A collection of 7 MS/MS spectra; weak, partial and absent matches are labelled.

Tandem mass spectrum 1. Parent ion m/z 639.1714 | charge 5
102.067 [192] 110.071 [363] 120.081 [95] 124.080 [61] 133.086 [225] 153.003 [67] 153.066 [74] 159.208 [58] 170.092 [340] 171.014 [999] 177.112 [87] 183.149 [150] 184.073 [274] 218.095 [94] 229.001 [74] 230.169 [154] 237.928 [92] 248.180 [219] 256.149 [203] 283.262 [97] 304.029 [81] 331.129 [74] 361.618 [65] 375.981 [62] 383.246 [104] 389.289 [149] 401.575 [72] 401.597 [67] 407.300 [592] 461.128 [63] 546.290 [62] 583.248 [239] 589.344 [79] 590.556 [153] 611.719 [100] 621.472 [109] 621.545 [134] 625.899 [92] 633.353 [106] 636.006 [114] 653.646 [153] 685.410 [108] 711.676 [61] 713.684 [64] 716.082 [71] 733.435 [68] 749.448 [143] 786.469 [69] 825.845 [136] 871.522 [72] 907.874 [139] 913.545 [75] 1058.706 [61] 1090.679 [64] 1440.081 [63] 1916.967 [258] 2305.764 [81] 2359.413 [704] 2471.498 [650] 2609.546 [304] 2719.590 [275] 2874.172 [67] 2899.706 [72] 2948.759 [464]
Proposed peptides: unknown
Observed mass: 3190.821 Da

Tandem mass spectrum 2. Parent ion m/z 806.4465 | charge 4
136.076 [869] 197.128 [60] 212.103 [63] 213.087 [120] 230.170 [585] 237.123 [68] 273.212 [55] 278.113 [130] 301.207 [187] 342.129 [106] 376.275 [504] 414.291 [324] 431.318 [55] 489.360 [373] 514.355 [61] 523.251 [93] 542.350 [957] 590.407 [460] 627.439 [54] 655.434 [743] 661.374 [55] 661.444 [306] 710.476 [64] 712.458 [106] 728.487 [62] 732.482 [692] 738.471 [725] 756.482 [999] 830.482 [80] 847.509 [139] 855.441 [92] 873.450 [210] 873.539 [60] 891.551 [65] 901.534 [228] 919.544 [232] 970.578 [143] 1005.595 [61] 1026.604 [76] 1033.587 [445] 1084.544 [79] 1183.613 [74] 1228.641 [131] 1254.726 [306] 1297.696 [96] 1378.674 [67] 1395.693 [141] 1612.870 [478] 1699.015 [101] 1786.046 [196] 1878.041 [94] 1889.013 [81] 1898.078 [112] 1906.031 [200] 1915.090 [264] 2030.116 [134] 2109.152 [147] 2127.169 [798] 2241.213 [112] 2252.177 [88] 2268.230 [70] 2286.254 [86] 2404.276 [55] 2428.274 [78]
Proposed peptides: none found
Observed mass: 3221.757 Da

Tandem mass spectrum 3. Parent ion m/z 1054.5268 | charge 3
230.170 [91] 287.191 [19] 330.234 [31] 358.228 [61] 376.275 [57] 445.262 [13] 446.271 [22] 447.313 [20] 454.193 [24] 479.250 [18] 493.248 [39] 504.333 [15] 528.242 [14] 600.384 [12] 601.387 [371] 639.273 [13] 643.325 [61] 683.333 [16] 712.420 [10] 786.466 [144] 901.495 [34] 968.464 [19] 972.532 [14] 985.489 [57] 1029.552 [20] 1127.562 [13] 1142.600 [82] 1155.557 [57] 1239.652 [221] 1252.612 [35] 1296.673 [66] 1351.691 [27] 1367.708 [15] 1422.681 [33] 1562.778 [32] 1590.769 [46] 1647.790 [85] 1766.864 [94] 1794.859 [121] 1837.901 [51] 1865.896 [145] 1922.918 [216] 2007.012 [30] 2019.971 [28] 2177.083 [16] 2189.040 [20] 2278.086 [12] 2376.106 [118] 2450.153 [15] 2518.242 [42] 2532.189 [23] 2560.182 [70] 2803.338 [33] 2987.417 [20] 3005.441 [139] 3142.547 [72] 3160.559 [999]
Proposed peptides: no reliable match
Observed mass: 3160.559 Da

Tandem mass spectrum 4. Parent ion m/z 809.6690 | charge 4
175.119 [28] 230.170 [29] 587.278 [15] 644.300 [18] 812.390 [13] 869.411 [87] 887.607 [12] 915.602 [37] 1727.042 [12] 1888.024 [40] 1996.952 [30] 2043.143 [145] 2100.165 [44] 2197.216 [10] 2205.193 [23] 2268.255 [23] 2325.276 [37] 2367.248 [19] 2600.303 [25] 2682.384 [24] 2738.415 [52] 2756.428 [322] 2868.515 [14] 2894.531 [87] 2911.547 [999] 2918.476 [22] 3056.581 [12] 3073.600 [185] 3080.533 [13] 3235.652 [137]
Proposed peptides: none found
Observed mass: 3234.647 Da

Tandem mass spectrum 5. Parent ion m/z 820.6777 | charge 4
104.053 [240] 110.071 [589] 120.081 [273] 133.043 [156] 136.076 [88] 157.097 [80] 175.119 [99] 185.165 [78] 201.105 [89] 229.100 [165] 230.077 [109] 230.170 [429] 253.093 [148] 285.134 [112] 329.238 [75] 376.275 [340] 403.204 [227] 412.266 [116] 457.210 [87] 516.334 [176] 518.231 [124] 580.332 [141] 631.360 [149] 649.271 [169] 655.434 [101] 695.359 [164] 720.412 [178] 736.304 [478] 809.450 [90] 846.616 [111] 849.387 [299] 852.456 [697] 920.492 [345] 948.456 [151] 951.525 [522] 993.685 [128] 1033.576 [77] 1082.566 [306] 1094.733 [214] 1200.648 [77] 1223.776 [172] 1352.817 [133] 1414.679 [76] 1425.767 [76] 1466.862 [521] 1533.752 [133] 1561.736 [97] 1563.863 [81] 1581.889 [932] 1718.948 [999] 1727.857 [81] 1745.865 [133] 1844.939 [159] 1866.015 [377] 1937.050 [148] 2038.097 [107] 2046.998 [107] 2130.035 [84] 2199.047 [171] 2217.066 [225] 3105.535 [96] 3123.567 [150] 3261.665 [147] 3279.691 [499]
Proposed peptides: unknown
Observed mass: 3278.682 Da

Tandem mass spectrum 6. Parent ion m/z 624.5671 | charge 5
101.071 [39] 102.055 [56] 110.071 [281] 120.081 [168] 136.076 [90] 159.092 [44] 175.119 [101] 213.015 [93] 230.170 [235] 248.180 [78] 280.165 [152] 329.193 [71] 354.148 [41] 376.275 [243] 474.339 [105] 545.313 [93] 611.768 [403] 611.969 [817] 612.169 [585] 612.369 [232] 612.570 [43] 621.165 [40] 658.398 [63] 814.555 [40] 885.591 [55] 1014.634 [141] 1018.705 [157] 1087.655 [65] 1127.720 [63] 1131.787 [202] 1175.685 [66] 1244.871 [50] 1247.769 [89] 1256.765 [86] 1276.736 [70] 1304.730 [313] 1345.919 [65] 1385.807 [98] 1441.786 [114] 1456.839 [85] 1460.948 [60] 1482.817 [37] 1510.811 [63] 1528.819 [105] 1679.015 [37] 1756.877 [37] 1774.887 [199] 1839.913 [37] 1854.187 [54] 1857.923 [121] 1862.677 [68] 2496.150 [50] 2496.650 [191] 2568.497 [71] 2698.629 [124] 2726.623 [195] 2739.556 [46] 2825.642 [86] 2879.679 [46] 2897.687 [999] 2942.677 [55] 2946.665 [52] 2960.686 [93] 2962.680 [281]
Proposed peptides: no reliable match
Observed mass: 3117.799 Da

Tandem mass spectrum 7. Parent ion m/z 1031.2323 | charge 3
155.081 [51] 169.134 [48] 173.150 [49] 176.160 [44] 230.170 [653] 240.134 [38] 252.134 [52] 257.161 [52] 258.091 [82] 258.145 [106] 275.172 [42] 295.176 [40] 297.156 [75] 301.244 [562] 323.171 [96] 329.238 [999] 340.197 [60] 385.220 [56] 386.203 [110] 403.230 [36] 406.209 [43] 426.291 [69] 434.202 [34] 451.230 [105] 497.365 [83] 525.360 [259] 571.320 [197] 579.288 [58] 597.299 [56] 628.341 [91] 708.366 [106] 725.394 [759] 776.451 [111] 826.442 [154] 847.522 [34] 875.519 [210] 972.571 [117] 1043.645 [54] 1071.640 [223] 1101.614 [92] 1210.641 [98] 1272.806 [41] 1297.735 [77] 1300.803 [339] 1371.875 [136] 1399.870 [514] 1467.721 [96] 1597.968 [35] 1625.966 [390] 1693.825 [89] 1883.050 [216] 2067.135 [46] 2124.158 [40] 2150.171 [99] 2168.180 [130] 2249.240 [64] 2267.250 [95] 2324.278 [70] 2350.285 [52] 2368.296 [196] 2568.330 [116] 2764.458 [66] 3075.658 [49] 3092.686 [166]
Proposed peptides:
1. [TMT6plex]-VVPSASTTFDNFLRWHSSNLGK[Acetyl]K[TMT6plex] (0.25)
Observed mass: 3090.675 Da
Ions assigned:
155.081 [51](unknown) 169.134 [48](unknown) 173.150 [49](unknown) 176.160 [44](unknown) 230.170 [653](cleaved tag) 240.134 [38](unknown) 252.134 [52](unknown) 257.161 [52](unknown) 258.091 [82](unknown) 258.145 [106](unknown) 275.172 [42](unknown) 295.176 [40](unknown) 297.156 [75](unknown) 301.244 [562](a1) 323.171 [96](unknown) 329.238 [999](b1) 340.197 [60](unknown) 385.220 [56](unknown) 386.203 [110](unknown) 403.230 [36](unknown) 406.209 [43](unknown) 426.291 [69](unknown) 434.202 [34](unknown) 451.230 [105](unknown) 497.365 [83](a3) 525.360 [259](b3) 571.320 [197](y8++) 579.288 [58](unknown) 597.299 [56](unknown) 628.341 [91](unknown) 708.366 [106](unknown) 725.394 [759](unknown) 776.451 [111](unknown) 826.442 [154](unknown) 847.522 [34](unknown) 875.519 [210](unknown) 972.571 [117](b8) 1043.645 [54](unknown) 1071.640 [223](unknown) 1101.614 [92](b9-H2O) 1210.641 [98](unknown) 1272.806 [41](unknown) 1297.735 [77](unknown) 1300.803 [339](unknown) 1371.875 [136](unknown) 1399.870 [514](unknown) 1467.721 [96](unknown) 1597.968 [35](unknown) 1625.966 [390](unknown) 1693.825 [89](unknown) 1883.050 [216](unknown) 2067.135 [46](unknown) 2124.158 [40](unknown) 2150.171 [99](unknown) 2168.180 [130](unknown) 2249.240 [64](unknown) 2267.250 [95](unknown) 2324.278 [70](unknown) 2350.285 [52](unknown) 2368.296 [196](unknown) 2568.330 [116](unknown) 2764.458 [66](unknown) 3075.658 [49](unknown) 3092.686 [166](unknown)

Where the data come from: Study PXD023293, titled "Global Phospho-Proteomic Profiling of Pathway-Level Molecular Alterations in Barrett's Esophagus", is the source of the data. The sample was taken from Homo sapiens. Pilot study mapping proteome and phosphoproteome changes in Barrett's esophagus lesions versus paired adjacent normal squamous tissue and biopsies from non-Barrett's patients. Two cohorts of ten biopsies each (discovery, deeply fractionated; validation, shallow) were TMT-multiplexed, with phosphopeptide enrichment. Digestion was done with trypsin. The instrument in this experiment was Q Exactive HF-X. Processing: isotope clusters collapsed and converted to charge 1; other peaks left as measured.